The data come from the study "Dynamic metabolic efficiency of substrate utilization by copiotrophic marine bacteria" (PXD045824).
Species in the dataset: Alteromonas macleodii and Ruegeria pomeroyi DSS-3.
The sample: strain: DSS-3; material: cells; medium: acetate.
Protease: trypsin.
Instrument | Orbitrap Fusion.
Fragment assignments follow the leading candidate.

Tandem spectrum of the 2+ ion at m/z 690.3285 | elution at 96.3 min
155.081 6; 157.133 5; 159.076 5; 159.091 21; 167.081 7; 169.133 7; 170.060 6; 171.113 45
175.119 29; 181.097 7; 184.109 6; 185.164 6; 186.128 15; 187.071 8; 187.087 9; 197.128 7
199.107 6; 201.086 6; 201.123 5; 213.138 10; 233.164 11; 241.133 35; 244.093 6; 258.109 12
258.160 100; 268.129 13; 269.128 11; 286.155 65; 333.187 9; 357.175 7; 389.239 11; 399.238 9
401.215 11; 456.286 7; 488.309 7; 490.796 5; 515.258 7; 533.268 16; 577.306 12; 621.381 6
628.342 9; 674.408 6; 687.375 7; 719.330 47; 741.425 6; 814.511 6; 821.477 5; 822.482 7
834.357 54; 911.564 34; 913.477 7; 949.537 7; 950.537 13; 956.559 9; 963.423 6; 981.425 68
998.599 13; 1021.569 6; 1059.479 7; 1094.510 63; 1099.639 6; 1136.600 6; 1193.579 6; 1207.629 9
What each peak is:
mz,ion
258.160,a2
981.425,y9
286.155,b2
1094.510,y10
834.357,y8
719.330,y7
175.119,y1
159.091,immonium W
533.268,y5
258.109,internal GEA
333.187,y3
399.238,b3
187.071,internal GE
515.258,y5-H2O
963.423,y9-H2O
201.086,internal EA
1193.579,y11
159.076,internal AS
Putative peptide: WVIFN(deam)GEAEASR
Chance of being right: 99%
PTMs: deamidation on N5 | Formula: C62H90N16O20 | Precursor mass error: -6.7 ppm | Intensity explained: 54% | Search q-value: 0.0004 | Taxon: Ruegeria pomeroyi | Neutral mass: 1378.642 Da | Order not shown by the fragments: G6-E7, A8-E9, A10-S11